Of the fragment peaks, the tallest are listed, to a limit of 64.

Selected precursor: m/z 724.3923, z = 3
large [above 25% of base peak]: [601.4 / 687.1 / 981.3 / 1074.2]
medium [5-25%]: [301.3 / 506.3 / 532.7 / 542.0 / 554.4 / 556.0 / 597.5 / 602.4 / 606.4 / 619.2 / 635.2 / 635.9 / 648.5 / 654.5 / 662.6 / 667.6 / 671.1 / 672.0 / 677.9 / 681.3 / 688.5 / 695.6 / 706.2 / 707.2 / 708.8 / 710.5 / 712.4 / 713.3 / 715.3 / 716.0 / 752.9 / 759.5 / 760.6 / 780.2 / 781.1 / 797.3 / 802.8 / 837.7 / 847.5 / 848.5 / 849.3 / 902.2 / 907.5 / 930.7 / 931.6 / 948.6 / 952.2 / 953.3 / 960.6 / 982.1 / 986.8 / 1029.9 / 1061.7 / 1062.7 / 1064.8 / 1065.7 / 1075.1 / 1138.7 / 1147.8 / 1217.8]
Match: LPTGEGVYHGVTLEPYVLVK
Confidence: 0.99
Chemical formula: C102H159N23O29
Error: -5.7 ppm
Matched intensity: 40%
Bond coverage: 12 of 19
Organism: Chlamydomonas reinhardtii
Observed mass: 2170.155 Da
Residues whose order the peaks leave open: G6-V7, E14-K20
Peak labels: 506.3 [b10++], 556.0 [b11++], 597.5 [b12-H2O++], 606.4 [b12++], 677.9 [y12++], 687.1 [y19+++], 759.5 [y13++], 837.7 [y15++], 847.5 [y7+], 848.5 [y7+ isotope], 902.2 [y16++], 930.7 [y17++], 960.6 [y8+], 981.3 [y18++], 1029.9 [y19++], 1061.7 [y9+], 1062.7 [y9+ isotope], 1217.8 [y11+]

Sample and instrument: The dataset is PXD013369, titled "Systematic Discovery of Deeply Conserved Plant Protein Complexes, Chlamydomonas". The specimen is from Chlamydomonas reinhardtii. Experimental condition: run type: fraction series; strain: UTEX 2337 (cell wall-less); material: whole cells; extract: nuclear extract (CelLytic PN kit); method: size exclusion fractionation (BioSep-SEC-s4000), Orbitrap Fusion; fraction: 34. The peptides result from digestion with trypsin. Expect fragment mass errors of up to 0.5 m/z.